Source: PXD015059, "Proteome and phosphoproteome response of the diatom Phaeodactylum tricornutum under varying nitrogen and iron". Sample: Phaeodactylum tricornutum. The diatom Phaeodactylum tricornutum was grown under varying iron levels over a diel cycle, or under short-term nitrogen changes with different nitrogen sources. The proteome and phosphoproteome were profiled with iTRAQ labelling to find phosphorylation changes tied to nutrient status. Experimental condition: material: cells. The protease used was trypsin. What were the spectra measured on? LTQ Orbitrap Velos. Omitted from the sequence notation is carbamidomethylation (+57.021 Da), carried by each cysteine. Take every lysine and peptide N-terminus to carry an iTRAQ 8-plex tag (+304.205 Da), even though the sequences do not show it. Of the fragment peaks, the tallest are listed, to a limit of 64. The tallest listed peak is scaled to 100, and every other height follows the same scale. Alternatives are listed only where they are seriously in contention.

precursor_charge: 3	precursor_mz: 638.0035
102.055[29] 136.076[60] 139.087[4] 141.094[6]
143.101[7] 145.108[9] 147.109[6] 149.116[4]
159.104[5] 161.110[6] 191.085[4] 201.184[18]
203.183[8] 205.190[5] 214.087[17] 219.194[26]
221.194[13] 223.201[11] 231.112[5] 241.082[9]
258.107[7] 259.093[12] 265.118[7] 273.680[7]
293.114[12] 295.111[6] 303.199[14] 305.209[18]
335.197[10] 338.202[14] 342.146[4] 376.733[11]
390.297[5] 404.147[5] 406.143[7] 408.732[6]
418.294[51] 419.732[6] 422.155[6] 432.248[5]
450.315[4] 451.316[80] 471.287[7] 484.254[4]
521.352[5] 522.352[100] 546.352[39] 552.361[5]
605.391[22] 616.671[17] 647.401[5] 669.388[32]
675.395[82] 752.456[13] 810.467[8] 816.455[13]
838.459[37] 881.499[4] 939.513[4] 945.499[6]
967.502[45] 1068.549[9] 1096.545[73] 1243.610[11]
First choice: LQEYEEFM(+15.99)AK
Confidence in the match: almost certain, 99%
Lower-ranked matches: none
PTMs: oxidation on M8
Theoretical neutral mass: 1910.9909 Da
Matched intensity: 79%
Backbone bonds with an ion: 9 of 9
Order not shown by the fragments: none
Annotated peaks: 522.352 (y(2)), 675.395 (b(3)), 451.316 (y(1)), 1096.545 (b(6)), 136.076 (imm Y), 418.294 (b(1)), 967.502 (b(5)), 546.352 (b(2)), 838.459 (b(4)), 669.388 (y(3)), 102.055 (imm E), 605.391 (y(3)-CH4SO), 305.209 (tag ion), 616.671 (precursor-CH4SO 3+), 303.199 (y(3)-CH4SO 2+), 816.455 (y(4)), 752.456 (y(4)-CH4SO), 259.093 (int. EE), 293.114 (int. EY), 1243.610 (b(7)), 376.733 (y(4)-CH4SO 2+), 335.197 (y(3) 2+), 1068.549 (a(6)), 241.082 (int. EE-H2O), 810.467 (a(4)), 258.107 (int. QE), 265.118 (int. EY-CO), 408.732 (y(4) 2+), 295.111 (int. FM(+15.99)), 945.499 (y(5)), 422.155 (int. EYE), 647.401 (a(3)), 390.297 (a(1)), 881.499 (y(5)-CH4SO)